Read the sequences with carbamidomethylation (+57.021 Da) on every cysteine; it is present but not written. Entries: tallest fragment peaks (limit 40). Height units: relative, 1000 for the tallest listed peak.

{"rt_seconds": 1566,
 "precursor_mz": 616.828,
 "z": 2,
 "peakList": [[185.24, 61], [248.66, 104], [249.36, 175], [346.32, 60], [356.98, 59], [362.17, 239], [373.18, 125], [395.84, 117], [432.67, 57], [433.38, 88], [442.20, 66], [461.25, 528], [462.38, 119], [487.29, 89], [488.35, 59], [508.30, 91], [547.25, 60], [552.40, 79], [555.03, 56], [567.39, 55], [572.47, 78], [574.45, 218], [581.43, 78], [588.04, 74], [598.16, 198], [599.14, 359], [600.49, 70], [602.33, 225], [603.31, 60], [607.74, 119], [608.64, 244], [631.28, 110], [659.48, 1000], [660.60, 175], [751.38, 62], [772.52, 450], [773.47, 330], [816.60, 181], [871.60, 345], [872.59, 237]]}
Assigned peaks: 346.32 [y3 +NGR], 602.33 [y6 +NAA], 659.48 [y7 +G], 772.52 [y8 +L], 871.60 [y9 +V], 249.36 [b2 +[Gln->pyro-Glu]-QH], 362.17 [b3 +I], 461.25 [b4 +V], 574.45 [b5 +L], 631.28 [b6 +G], 816.60 [b8 +NA], 433.38 [a4], 607.74 [parent-H2O 2+], 462.38 [b4 isotope], 603.31 [y6 isotope], 660.60 [y7 isotope], 872.59 [y9 isotope]
Putative IDs: {"[Gln->pyro-Glu]-QHIVLGNAANGR": "99%"}
PTMs: cyclisation to pyroglutamate on the N-terminus; Elemental formula: C52H85N19O16; Calculated mass: 1231.6422 Da; Matched intensity: 63%; Bond coverage: 7 of 11; Observed mass: 1231.641 Da

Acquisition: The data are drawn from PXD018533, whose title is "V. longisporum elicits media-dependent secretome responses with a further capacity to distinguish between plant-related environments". This sample is of Verticillium longisporum origin. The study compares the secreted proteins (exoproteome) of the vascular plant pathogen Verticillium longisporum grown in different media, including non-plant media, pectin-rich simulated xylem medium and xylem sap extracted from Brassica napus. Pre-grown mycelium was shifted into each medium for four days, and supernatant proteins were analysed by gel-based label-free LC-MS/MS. Sample conditions: strain: Vl43; material: culture supernatant (exoproteome); medium: simulated xylem medium; time: 4 days in test medium after 4 days pre-culture. Digestion: trypsin. Precursors were fragmented using CID; instrument: LTQ Orbitrap Velos. Expect fragment mass errors of up to 0.5 m/z.